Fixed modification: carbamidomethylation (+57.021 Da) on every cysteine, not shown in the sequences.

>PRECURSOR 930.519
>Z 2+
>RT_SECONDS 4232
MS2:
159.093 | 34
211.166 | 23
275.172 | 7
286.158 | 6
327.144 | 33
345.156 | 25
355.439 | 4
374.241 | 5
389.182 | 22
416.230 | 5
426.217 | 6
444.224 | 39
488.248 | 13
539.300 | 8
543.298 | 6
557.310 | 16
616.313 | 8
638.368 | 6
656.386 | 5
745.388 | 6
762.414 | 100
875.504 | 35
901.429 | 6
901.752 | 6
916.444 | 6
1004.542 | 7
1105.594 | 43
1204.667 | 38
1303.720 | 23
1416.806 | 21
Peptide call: GTWVIVVTEIPYQVQK
Estimated confidence: 99%
Mods: none
Theoretical neutral mass: 1859.0193 Da
Explained intensity: 91%
Backbone bonds with an ion: 10 of 15
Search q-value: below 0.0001
From protein: DNA topoisomerase 4 subunit A (parC, Q57DZ5)
Location: 284-299
Observed mass: 1859.023 Da
Stretches of unproven order: G1-W3, P11-Q13, Q15-K16
Peak assignments: 159.09 Imm-W | 275.17 y2 | 286.16 internal-WV | 327.14 b3-H2O | 345.16 b3 | 374.24 y3 | 389.18 internal-PYQ | 416.23 a4 | 426.22 b4-H2O | 444.22 b4 | 488.25 internal-PYQV | 539.30 b5-H2O | 557.31 b5 | 616.31 internal-PYQVQ | 638.37 b6-H2O | 656.39 b6 | 745.39 y6-NH3 | 762.41 y6 | 875.50 y7 | 1004.54 y8 | 1105.59 y9 | 1204.67 y10 | 1303.72 y11 | 1416.81 y12

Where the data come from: The sample derives from Brucella abortus. Conditions of this sample: strain: 104-M; material: cells. Proteins were cut into peptides with trypsin. Instrument for these spectra: Q Exactive.